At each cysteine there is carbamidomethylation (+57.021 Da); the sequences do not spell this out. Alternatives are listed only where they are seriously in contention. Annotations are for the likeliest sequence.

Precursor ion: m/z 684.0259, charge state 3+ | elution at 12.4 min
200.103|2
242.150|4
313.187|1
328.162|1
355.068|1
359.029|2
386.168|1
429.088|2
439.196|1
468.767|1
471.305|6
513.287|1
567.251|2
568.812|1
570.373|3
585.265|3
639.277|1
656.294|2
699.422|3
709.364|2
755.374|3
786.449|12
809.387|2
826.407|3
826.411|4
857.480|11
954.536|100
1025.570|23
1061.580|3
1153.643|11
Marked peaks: y4 471.305, y5 570.373, y6 699.422, y7 786.449, y8 857.480, y9 954.536, y10 1025.570, y10²⁺ 513.287, y11 1153.643, b2 242.150, b3 313.187, b8 755.374, b9 826.407, y9-H2O²⁺ 468.767, y11-NH3²⁺ 568.812, b9-NH3 809.387, QA internal 200.103, QAQ internal 328.162, AQEG internal 386.168
Proposed peptides:
* LQAQEGAGAAQAPASEVPAKR: almost certain
PTMs: none
Molecular formula: C86H144N28O30
Bond coverage: 12 of 20
Protein match: Uncharacterized protein (CHLRE_07g353700v5, A0A2K3DLG9)
Location: 489-509
Measured neutral mass: 2049.056 Da

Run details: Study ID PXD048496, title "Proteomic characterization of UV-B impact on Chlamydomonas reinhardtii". Species sampled: Chlamydomonas reinhardtii. Sample conditions: material: cells, membrane-enriched pellet; treatment: control (UV-B blocked); time: 16 h; medium: High Salt Medium. Cleaved with trypsin. Instrument for these spectra: Q Exactive HF.